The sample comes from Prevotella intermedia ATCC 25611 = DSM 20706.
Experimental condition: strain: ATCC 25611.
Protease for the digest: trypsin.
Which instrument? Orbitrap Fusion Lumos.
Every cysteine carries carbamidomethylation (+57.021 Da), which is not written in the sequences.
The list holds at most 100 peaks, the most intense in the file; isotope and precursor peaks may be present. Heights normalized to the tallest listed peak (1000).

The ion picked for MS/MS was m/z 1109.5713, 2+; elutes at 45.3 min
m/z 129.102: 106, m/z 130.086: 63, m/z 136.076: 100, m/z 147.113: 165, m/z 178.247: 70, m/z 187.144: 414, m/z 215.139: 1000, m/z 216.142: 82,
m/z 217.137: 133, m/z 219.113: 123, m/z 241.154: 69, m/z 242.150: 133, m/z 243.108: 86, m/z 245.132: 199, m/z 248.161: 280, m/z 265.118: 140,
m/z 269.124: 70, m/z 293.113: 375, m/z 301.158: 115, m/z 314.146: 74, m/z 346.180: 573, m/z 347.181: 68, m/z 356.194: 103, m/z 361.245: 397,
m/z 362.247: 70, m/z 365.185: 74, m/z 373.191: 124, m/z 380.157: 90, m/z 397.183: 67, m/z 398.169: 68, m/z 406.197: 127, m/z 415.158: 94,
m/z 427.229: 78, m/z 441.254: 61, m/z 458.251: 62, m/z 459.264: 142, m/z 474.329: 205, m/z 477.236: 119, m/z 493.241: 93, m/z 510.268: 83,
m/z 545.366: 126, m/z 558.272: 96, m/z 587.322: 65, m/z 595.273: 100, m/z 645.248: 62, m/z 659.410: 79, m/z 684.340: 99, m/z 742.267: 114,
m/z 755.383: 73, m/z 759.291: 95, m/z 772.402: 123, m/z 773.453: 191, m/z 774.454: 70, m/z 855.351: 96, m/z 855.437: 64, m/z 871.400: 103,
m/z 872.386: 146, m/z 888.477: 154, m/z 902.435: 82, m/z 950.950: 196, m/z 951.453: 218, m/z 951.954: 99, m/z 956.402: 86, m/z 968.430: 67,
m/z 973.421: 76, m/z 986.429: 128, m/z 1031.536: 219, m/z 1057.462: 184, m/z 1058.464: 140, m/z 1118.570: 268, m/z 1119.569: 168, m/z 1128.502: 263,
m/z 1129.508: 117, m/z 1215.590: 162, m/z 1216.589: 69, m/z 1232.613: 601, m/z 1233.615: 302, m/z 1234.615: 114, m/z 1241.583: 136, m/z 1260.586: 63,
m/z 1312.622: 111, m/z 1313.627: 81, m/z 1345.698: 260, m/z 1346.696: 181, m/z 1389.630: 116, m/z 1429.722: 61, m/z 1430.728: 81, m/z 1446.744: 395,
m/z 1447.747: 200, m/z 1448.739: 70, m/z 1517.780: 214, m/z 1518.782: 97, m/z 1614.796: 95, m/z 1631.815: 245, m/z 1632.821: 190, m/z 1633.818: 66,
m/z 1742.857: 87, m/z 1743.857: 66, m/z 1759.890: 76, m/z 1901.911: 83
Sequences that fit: {"TLMLQNATINSE(+14.02)DNNAILTK": 0.90}
Monoisotopic mass: 2217.1311 Da; Error: -1.4 ppm; Share of listed intensity explained: 67%; Bonds covered: 18 of 19; Neutral mass: 2217.128 Da
Peaks accounted for: 147.113 -> y1; 248.161 -> y2; 361.245 -> y3; 474.329 -> y4; 545.366 -> y5; 659.410 -> y6; 773.453 -> y7; 888.477 -> y8; 1031.536 -> y9; 1118.570 -> y10; 1232.613 -> y11; 1345.698 -> y12; 1446.744 -> y13; 1517.780 -> y14; 1631.815 -> y15; 1759.890 -> y16; 215.139 -> b2; 346.180 -> b3; 459.264 -> b4; 587.322 -> b5; 772.402 -> b7; 129.102 -> y1-18; 130.086 -> y1-17; 1215.590 -> y11-17; 1429.722 -> y13-17; 1614.796 -> y15-17; 1742.857 -> y16-17; 441.254 -> b4-18; 684.340 -> b6-17; 755.383 -> b7-17; 855.437 -> b8-18; 187.144 -> a2; 217.137 -> internal LM-28; 242.150 -> internal LQ; 243.108 -> internal QN; 245.132 -> internal LM; 314.146 -> internal QNA; 356.194 -> internal LQN; 373.191 -> internal MLQ; 415.158 -> internal DNNA; 427.229 -> internal LQNA; 216.142 -> b2 iso1; 347.181 -> b3 iso1; 362.247 -> y3 iso1; 774.454 -> y7 iso1; 1119.569 -> y10 iso1; 1216.589 -> y11-17 iso1; 1233.615 -> y11 iso1; 1234.615 -> y11 iso2; 1346.696 -> y12 iso1; 1430.728 -> y13-17 iso1; 1447.747 -> y13 iso1; 1448.739 -> y13 iso2; 1518.782 -> y14 iso1; 1632.821 -> y15 iso1; 1633.818 -> y15 iso2; 1743.857 -> y16-17 iso1